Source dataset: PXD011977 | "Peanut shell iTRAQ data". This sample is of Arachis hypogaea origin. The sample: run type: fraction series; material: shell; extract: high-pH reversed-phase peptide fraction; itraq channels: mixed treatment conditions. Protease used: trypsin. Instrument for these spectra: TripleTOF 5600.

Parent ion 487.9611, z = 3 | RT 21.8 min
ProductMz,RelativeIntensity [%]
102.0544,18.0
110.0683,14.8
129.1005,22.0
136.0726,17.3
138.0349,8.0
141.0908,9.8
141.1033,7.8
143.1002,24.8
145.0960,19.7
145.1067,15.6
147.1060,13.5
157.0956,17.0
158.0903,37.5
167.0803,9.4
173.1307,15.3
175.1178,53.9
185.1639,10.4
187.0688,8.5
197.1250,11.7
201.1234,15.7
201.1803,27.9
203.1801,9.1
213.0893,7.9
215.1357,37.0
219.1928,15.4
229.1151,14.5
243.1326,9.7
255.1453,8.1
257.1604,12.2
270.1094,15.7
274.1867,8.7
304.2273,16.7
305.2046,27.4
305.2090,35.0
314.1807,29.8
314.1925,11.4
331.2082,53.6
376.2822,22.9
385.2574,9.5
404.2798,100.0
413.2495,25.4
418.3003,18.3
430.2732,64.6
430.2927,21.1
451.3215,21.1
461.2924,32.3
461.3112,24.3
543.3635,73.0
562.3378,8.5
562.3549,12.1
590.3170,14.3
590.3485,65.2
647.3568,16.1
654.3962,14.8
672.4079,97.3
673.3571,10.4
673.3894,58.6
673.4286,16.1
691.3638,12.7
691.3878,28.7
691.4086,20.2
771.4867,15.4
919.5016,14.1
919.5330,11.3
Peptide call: [iTRAQ8plex]-VGETVEIVGVR - 0.99
Mods: an iTRAQ 8-plex tag on the N-terminus
Calculated monoisotopic mass: 1460.8505 Da
Explained intensity: 59%
Backbone bonds with an ion: 10 of 10
Observed mass: 1460.861 Da
Order taken from the database: none
Identified fragments:
y1: 175.1178
y2: 274.1867
y3: 331.2082
y4: 430.2732
y5: 543.3635
y6: 672.4079
y7: 771.4867
b1: 404.2798
b2: 461.3112
b3: 590.3485
b4: 691.3878
b6: 919.5016
y1-NH3: 158.0903
y2-NH3: 257.1604
y3-NH3: 314.1807
y4-NH3: 413.2495
y6-H2O: 654.3962
b4-H2O: 673.3894
a1: 376.2822
a3: 562.3549
int VG-CO: 129.1005
int VG: 157.0956
int TV: 201.1234
int EI: 243.1326
imm. E: 102.0544